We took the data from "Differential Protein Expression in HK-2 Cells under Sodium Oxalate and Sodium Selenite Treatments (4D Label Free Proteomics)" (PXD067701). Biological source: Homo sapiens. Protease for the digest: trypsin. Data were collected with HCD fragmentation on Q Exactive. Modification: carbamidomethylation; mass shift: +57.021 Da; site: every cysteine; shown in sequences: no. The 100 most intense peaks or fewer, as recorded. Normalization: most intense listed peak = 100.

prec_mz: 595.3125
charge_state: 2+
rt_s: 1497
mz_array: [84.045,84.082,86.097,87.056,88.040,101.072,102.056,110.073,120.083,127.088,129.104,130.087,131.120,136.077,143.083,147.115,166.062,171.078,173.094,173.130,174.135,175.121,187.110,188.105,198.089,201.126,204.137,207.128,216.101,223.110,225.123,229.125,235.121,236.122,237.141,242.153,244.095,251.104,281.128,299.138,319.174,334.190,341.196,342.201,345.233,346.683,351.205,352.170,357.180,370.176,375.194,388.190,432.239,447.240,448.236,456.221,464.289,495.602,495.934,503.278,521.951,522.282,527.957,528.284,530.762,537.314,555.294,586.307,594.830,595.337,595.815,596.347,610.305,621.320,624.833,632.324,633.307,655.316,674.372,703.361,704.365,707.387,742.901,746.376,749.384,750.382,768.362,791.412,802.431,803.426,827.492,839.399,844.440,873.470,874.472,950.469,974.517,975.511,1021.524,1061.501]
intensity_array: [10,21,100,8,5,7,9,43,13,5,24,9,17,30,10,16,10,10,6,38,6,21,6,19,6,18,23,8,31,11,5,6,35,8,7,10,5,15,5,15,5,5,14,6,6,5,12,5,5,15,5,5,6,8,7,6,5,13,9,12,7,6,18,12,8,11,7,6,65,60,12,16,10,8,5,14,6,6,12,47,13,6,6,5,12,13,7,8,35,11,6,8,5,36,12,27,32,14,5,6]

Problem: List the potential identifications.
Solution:
- NTTAVAEAWAR | 99%

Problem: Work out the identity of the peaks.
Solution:
84.045 E-18 immonium
87.056 a1
102.056 E immonium
175.121 y1
188.105 a2
198.089 b2-18
216.101 b2
242.153 internal AVA
299.138 b3-18
370.176 b4-18
388.190 b4
432.239 y3
503.278 y4
586.307 prec-18^2
632.324 y5
703.361 y6
704.365 y6+i
802.431 y7
873.470 y8
874.472 y8+i
974.517 y9

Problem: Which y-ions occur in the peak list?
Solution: y1, y3, y4, y5, y6, y7, y8 and y9.

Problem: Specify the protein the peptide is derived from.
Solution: Tubulin alpha-1C chain (TUBA1C, Q9BQE3), residues 380 to 390.

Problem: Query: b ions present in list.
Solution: b2 and b4.